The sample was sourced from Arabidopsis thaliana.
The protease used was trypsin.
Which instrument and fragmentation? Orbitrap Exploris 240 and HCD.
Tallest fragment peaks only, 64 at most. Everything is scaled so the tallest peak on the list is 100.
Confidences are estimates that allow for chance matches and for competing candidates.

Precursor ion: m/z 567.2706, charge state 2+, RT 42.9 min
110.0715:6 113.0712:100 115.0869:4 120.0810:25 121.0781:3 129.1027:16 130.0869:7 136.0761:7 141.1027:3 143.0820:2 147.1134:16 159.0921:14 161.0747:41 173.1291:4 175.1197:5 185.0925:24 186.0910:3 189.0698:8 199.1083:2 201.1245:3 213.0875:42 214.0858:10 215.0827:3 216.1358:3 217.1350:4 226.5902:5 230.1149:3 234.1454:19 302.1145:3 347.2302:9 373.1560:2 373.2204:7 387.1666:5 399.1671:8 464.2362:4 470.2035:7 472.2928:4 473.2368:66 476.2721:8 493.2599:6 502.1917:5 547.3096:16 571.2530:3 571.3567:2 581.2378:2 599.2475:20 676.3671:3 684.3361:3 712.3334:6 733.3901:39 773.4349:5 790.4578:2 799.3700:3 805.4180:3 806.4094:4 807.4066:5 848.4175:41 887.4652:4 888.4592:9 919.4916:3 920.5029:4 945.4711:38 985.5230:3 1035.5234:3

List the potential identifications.
GMPDWAEISK, confident

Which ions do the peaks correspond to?
473.2368 y8++ | 213.0875 int PD | 161.0747 a2 | 848.4175 y7 | 733.3901 y6 | 945.4711 y8 | 185.0925 int PD-CO | 599.2475 int PDWAE | 234.1454 y2 | 129.1027 y1-H2O | 547.3096 y5 | 147.1134 y1 | 159.0921 imm(W) | 347.2302 y3 | 189.0698 b2 | 399.1671 int PDW | 476.2721 y4 | 470.2035 int PDWA | 130.0869 y1-NH3 | 712.3334 int PDWAEI | 387.1666 int WAE | 502.1917 int DWAE | 464.2362 y8-H2O++ | 173.1291 int IS-CO | 216.1358 y2-H2O | 201.1245 int IS | 302.1145 int DW

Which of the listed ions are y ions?
y1, y2, y3, y4, y5, y6, y7 and y8.

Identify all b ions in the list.
b2.

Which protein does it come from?
Protein LOW PSII ACCUMULATION 1, chloroplastic (LPA1, Q9SRY4), residues 430 to 439; the same sequence is also encoded elsewhere (other genes: 2).

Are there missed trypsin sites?
No missed sites.